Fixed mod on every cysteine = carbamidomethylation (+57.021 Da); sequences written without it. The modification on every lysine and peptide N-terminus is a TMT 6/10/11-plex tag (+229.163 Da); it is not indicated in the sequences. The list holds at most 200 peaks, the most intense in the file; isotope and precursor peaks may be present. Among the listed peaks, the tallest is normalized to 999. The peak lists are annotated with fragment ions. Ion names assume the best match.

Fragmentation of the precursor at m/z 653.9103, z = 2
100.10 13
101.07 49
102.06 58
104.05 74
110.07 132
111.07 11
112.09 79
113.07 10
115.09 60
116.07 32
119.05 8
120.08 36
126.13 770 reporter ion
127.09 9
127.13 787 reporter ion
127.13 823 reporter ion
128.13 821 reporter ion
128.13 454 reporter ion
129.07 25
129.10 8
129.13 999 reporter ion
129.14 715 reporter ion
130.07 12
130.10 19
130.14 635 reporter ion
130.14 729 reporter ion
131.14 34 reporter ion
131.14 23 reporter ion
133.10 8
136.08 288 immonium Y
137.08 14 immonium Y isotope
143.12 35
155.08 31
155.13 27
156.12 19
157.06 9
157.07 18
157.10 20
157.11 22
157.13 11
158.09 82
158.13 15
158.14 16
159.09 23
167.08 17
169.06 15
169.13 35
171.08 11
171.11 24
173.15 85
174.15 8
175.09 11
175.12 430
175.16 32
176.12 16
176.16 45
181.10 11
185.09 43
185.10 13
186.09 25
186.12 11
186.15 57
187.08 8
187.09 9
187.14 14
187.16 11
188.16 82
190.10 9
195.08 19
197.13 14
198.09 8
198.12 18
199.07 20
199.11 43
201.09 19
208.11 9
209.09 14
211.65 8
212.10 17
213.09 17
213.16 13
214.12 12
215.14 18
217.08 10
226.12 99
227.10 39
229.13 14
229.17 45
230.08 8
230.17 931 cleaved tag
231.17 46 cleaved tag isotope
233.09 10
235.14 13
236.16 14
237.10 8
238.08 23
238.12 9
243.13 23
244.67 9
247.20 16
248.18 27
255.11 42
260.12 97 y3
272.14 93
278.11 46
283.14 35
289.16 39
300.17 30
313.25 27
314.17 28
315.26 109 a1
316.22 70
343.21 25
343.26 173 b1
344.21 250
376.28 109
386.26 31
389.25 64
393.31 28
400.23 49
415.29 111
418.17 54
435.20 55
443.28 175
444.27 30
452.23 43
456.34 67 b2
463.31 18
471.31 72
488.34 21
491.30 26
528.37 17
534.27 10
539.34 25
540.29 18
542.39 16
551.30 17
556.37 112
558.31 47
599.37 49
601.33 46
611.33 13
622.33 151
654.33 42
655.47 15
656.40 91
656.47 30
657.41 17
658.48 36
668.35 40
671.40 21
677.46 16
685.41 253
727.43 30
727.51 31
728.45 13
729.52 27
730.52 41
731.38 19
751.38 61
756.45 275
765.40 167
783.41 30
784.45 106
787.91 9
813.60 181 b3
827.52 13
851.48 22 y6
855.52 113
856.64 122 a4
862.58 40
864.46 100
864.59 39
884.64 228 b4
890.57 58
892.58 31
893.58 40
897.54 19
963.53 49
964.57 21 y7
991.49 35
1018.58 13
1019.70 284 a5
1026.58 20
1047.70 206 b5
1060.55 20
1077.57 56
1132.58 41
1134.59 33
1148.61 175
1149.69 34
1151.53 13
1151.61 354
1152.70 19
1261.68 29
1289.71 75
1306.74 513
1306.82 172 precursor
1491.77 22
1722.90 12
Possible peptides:
1) IIKAYPSG (confidence 85%)
Formula: C56[13C]8H105N11[15N]2O15
Calculated monoisotopic mass: 1305.8062 Da
Matched intensity: 55%
Bond coverage: 5 of 7
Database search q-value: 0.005
Observed mass: 1305.806 Da
Order not fixed by the main ion series: P6-G8

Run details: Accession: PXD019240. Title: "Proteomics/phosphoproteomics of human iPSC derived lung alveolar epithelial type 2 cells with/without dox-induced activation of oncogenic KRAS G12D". The sample is from Homo sapiens. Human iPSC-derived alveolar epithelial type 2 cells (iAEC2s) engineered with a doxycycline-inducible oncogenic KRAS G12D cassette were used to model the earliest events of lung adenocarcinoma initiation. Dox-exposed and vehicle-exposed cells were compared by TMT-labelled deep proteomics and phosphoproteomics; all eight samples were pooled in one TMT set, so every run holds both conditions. Sample conditions: strain: iPSC line with NKX2-1 GFP and SFTPC tdTomato reporters; material: iPSC-derived alveolar epithelial type 2 cells; genotype: doxycycline-inducible KRAS G12D in AAVS1; extract: whole proteome; tmt mix: doxycycline vs vehicle. Proteins were cut into peptides with trypsin. The instrument was Q Exactive HF-X. Multiply charged fragments may be listed at their singly charged m/z, since the data were charge-deconvoluted.